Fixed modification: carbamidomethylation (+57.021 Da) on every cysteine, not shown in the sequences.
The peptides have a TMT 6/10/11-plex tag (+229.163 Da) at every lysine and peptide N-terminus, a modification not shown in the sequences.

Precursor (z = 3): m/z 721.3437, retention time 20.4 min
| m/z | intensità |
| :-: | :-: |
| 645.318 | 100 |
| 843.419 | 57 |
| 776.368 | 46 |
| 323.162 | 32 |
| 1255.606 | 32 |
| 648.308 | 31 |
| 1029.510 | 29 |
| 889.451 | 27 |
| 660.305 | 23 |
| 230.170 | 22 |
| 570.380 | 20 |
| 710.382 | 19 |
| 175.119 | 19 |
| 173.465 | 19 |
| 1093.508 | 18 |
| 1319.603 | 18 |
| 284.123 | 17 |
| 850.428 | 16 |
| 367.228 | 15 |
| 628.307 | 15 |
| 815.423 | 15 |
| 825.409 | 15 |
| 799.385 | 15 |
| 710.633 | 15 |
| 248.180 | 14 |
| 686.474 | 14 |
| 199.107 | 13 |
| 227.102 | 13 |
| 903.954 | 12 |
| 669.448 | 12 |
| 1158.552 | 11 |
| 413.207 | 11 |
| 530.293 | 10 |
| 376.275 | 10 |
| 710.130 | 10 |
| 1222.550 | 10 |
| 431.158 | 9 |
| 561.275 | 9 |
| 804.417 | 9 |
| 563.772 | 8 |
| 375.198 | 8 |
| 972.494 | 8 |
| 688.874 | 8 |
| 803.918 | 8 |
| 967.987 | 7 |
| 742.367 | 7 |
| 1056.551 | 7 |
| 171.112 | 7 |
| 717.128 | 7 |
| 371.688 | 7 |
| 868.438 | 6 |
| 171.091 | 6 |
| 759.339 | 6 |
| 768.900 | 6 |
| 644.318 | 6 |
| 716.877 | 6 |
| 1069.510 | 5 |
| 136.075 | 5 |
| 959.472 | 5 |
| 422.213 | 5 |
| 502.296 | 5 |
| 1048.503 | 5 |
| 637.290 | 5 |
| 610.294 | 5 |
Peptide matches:
- HYDPTPEGM[Oxidation]IQSWAER	0.99
Elemental formula: C92[13C]4H141N24[15N]O30S
Error: -0.4 ppm
Bond coverage: 14 of 15
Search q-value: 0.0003
Source protein: Dipeptidyl peptidase 3 (CTHT_0009590, G0S0D1)
Order not shown by the fragments: A14-E15
Explained peaks: y1 175.119, y3 375.198, y4 561.275, y5 648.308, y6 776.368, y7 889.451, y9 1093.508, y10 1222.550, y11 1319.603, y11++ 660.305, b1 367.228, b2 530.293, b3 645.318, b3++ 323.162, b4 742.367, b4++ 371.688, b5 843.419, b5++ 422.213, b7 1069.510, b8++ 563.772, b9++ 637.290, y6-NH3 759.339, y8-CH4SO 972.494, y9-CH4SO 1029.510, y10-CH4SO 1158.552, y11-CH4SO 1255.606, y11-CH4SO++ 628.307, b5-H2O 825.409, b5-H2O++ 413.207, a2 502.296, a5 815.423, internal PT-CO 171.112, internal PT 199.107, internal PE 227.102, internal PEG 284.123, internal PEGM[Oxidation] 431.158, immonium Y 136.075, cleaved tag 230.170

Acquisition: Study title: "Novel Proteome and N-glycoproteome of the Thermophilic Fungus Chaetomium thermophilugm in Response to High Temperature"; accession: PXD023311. The sample was taken from Thermochaetoides thermophila. The digesting enzyme was trypsin. The instrument was Q Exactive Plus, and the fragmentation method was HCD.